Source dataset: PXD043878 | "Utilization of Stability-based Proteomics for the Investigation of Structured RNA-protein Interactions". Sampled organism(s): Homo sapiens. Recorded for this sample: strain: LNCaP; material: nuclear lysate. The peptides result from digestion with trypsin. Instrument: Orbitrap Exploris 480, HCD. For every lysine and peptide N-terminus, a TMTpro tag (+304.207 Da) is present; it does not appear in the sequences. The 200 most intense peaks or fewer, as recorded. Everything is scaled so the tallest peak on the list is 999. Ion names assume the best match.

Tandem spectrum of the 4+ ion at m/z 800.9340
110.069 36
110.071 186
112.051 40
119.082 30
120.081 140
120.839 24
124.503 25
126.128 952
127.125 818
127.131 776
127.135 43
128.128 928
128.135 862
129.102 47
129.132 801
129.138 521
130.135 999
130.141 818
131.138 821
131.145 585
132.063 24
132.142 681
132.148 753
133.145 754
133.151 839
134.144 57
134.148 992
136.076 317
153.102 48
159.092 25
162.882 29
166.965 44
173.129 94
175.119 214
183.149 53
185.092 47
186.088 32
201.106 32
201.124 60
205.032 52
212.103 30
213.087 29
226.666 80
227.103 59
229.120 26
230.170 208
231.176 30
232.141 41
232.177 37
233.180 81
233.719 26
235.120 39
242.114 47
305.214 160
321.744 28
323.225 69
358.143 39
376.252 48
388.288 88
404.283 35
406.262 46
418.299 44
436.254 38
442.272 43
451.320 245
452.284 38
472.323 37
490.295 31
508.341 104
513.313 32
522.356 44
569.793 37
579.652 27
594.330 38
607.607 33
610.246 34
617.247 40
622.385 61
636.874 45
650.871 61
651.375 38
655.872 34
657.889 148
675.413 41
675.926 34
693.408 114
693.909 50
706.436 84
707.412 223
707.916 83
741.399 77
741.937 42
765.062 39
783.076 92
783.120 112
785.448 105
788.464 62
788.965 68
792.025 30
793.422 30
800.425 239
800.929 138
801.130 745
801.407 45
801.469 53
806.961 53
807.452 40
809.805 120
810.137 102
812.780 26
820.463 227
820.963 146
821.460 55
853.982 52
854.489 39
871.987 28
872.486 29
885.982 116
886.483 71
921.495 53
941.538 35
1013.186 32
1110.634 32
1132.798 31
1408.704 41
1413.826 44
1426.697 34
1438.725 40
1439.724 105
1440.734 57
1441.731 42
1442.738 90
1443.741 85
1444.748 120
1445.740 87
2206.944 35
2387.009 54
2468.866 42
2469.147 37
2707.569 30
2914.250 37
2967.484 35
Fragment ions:
110.071: H immonium
126.128: reporter
127.125: reporter
127.131: reporter
127.135: reporter
128.128: reporter
128.135: reporter
129.132: reporter
129.138: reporter
130.135: reporter
130.141: reporter
131.138: reporter
131.145: reporter
132.142: reporter
132.148: reporter
133.145: reporter
133.151: reporter
134.144: reporter
134.148: reporter
136.076: Y immonium
305.214: whole tag
358.143: internal PEM
406.262: b1
451.320: y1
508.341: y2
594.330: b7++
622.385: y3
650.871: b8++
651.375: b8++ M+1
707.412: b9++
707.916: b9++ M+1
785.448: y4
800.929: precursor++++
820.463: b11++
820.963: b11++ M+1
821.460: b11++ M+2
885.982: b12++
886.483: b12++ M+1
941.538: y6
1413.826: b9
Match: THLRDM[Oxidation]IILPEMVGSM[Oxidation]VGVYNGK
Confidence: 0.75
Competing matches: THLRDM[Oxidation]IILPEM[Oxidation]VGSMVGVYNGK - 0.25
The peaks do not settle the modification site.